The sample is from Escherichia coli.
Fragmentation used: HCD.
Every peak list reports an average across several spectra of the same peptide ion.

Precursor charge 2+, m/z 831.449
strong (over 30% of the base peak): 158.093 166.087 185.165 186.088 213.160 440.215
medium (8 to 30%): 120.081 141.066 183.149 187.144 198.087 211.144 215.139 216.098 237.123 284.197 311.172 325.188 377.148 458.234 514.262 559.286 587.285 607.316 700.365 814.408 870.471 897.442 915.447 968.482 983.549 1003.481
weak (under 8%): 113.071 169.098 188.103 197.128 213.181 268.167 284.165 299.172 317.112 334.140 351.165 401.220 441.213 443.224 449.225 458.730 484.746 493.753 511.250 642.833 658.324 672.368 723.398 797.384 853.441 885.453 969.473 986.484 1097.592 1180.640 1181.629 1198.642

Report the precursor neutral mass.
Neutral mass = 2 × (m/z − 1.00728) = 1660.883 Da.

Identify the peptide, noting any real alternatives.
VLAPINDFINTLNAF
Confidence: 0.99
Not ruled out: none found

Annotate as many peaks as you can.
F immonium 120.081
internal-NA-CO 158.093
y1 166.087
internal-AP 169.098
internal-PI-CO 183.149
a2 185.165
internal-NA 186.088
internal-TL-CO 187.144
internal-NT-CO 188.103
internal-TL-H2O 197.128
internal-NT-H2O 198.087
internal-PI 211.144
b2 213.160
internal-TL 215.139
internal-NT 216.098
y2 237.123
b3 284.197
internal-LNA 299.172
internal-PIN 325.188
y3-NH3 334.140
y3 351.165
internal-NDF 377.148
internal-PIND 440.215
internal-PIND iso1 441.213
internal-NTLN 443.224
internal-PINDF 587.285
internal-PINDFI 700.365
b7 723.398
b8-NH3 853.441
b8 870.471
b9 983.549
b10 1097.592
b11-H2O 1180.640
b11-NH3 1181.629
b11 1198.642

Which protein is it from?
Shikimate dehydrogenase (NADP(+)) (aroE, P15770), residues 36 to 50.

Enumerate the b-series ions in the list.
b2, b3, b7, b8, b9, b10 and b11.

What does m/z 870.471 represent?
It is b8 at m/z 870.471: the first 8 residues (VLAPINDF), charge 1+.

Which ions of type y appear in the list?
y1, y2 and y3.